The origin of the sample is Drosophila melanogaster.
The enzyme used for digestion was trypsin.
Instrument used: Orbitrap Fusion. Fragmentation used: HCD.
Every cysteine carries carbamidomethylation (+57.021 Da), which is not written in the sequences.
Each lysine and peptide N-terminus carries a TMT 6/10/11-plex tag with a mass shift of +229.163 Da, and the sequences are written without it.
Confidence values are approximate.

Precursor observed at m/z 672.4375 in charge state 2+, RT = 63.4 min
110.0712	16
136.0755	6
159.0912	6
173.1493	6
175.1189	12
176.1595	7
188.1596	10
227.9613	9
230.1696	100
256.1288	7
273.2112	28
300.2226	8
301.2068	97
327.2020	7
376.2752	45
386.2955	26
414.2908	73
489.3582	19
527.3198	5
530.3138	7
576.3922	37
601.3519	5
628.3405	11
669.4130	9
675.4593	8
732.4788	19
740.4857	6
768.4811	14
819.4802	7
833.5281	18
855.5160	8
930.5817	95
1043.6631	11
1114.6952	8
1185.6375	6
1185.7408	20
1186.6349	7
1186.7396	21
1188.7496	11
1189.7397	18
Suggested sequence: ALPTGVSLK (firm)
Modifications: only the fixed ones; Formula: C56[13C]8H112N12[15N]2O16; Precursor mass error: +1.1 ppm; Explained intensity: 75%; Cleavages seen: 8 of 8; From protein: Elongator complex protein 5 (Elp5, Q24050); Protein positions: 45-53; Species: Drosophila melanogaster; Neutral mass: 1342.860 Da; Order not fixed by the main ion series: none
Peaks accounted for:
230.17	whole tag
256.13	PTG internal
273.21	a1
301.21	b1
376.28	y1
386.30	a2
414.29	b2
489.36	y2
576.39	y3
669.41	b5
675.46	y4
732.48	y5
740.49	a6
768.48	b6
833.53	y6
855.52	b7
930.58	y7
1043.66	y8